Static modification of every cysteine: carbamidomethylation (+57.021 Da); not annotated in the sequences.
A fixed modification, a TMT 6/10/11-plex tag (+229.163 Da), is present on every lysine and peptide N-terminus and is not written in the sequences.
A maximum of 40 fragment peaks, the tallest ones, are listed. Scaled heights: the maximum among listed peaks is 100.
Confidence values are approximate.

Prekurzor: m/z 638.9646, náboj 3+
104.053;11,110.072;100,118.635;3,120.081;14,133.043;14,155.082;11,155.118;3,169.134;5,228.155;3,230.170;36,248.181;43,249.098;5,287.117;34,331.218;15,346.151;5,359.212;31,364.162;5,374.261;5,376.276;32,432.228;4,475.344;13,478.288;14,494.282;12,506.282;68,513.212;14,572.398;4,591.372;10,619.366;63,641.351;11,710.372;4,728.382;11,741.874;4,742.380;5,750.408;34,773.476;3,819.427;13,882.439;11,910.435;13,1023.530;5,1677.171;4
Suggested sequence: EFIMCLQNHPEHM
Posterior probability: 99%
Other candidates: none found
PTMs: only the fixed ones
Molecular formula: C80[13C]4H128N21[15N]O23S3
Calculated mass: 1913.8789 Da
Cleavages seen: 8 of 12
From protein: Glycerol-3-phosphate dehydrogenase [NAD(+)] (gpd1b, Q7T1E0)
Fragment assignments: 104.053 imm M; 110.072 imm H; 120.081 imm F; 133.043 imm C(cam); 230.170 intact tag; 287.117 y2; 331.218 a1; 346.151 internal HPE-H2O; 359.212 b1; 364.162 internal HPE; 478.288 a2; 506.282 b2; 513.212 y4; 591.372 a3; 619.366 b3; 750.408 b4; 882.439 a5; 910.435 b5; 1023.530 b6

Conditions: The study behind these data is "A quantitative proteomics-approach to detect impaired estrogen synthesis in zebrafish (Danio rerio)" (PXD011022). The sample was sourced from Danio rerio. Tissue homogenized in urea/thiourea/CHAPS/TEAB; TCEP reduction, iodoacetamide alkylation, overnight trypsin digestion; TMT-6plex labelling and pooling; nanoLC gradient 5–95% acetonitrile, data-dependent acquisition on Q Exactive. Recorded for this sample: material: liver; time: 21 days exposure. Protease: trypsin. For these measurements the instrument was Q Exactive.